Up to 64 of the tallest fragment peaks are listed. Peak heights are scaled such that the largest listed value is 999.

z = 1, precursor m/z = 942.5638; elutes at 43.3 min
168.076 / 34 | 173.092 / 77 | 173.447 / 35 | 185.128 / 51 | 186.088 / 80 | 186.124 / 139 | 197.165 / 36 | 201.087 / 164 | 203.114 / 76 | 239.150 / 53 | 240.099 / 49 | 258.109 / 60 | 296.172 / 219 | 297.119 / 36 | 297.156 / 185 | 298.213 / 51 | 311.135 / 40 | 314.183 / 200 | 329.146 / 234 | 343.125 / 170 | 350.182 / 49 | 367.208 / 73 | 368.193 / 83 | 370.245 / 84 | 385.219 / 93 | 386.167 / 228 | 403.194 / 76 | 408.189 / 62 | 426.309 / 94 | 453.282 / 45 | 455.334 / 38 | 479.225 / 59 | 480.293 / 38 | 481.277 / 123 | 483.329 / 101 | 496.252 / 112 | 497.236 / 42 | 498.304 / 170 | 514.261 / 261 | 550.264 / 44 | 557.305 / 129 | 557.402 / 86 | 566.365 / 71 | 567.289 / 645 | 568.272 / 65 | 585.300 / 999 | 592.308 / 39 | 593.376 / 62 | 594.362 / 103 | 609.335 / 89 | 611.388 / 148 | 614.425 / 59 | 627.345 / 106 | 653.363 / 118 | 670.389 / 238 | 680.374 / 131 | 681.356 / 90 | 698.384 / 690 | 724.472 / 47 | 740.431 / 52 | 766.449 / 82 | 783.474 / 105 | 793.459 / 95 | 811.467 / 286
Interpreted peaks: {"y5": 557.402, "y6": 614.425, "b2": 201.087, "b3": 329.146, "b4": 386.167, "b5": 514.261, "b6": 585.300, "b7": 698.384, "b8": 811.467, "b5-18": 496.252, "b5-17": 497.236, "b6-18": 567.289, "b6-17": 568.272, "b7-18": 680.374, "b7-17": 681.356, "b8-18": 793.459, "a2": 173.092, "a6": 557.305, "a7": 670.389, "a8": 783.474, "internal AL": 185.128, "internal QG": 186.088, "internal GK": 186.124, "internal EQ-18": 240.099, "internal EQ": 258.109, "internal ALL": 298.213, "internal QGK": 314.183, "internal GKAL": 370.245, "internal QGKA": 385.219, "internal KALL": 426.309}
Sequence: AEQGKALLI (0.99)
Calculated monoisotopic mass: 941.5546 Da | Error: +2.1 ppm | Intensity explained: 67% | Backbone bonds with an ion: 7 of 8 | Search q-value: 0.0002 | Protein match: E3 ubiquitin-protein ligase UBR3 (UBR3, Q6ZT12) | Precursor neutral mass: 941.557 Da

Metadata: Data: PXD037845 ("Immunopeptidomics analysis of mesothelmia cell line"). The sample material stems from Homo sapiens. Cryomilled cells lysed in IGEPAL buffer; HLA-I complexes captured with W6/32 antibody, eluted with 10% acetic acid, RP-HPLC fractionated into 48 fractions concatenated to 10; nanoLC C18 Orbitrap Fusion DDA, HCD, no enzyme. Enzyme: none (no digestion step). The instrument in this experiment was Orbitrap Fusion.